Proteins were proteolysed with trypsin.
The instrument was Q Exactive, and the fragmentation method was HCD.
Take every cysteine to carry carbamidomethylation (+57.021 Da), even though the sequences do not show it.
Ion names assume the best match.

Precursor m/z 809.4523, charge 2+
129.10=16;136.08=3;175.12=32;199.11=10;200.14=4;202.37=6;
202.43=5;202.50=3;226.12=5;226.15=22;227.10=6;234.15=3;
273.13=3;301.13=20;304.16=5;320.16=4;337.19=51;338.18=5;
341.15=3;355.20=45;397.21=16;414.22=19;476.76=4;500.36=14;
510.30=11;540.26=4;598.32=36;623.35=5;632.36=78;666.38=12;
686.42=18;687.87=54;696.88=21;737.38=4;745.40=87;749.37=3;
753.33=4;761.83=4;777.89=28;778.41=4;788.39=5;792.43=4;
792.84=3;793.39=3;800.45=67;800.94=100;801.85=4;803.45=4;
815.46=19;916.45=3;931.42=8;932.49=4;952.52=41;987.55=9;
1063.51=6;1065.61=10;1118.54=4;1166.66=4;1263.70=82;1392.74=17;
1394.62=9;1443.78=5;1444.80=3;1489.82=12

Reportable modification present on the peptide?
Nope.

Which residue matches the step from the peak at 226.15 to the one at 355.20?
The spacing comes out at 129.05. That corresponds to glutamate (E), residue mass 129.04.

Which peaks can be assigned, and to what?
y1 (175.12), y4 (500.36), y6 (686.42), y7 (815.46), y8 (952.52), y8^2 (476.76), y9 (1065.61), y10 (1166.66), y11 (1263.70), y11^2 (632.36), y12 (1392.74), y12^2 (696.88), y13 (1489.82), y13^2 (745.40), b2 (226.15), b3 (355.20), b6 (666.38), b8 (932.49), b10 (1118.54), b13 (1443.78), y11-H2O^2 (623.35), y12-H2O^2 (687.87), b3-H2O (337.19), precursor-H2O^2 (800.45), precursor-NH3^2 (800.94), internal PT (199.11), internal PE (227.10)

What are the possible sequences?
KPEPTLHEGEVLIR
Confidence: 0.99

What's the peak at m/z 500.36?
The m/z 500.36 peak is y4, meaning the last 4 residues (VLIR), charge 1+.

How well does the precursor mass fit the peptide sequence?
The theoretical m/z is 809.4516, which gives an error of +0.9 ppm.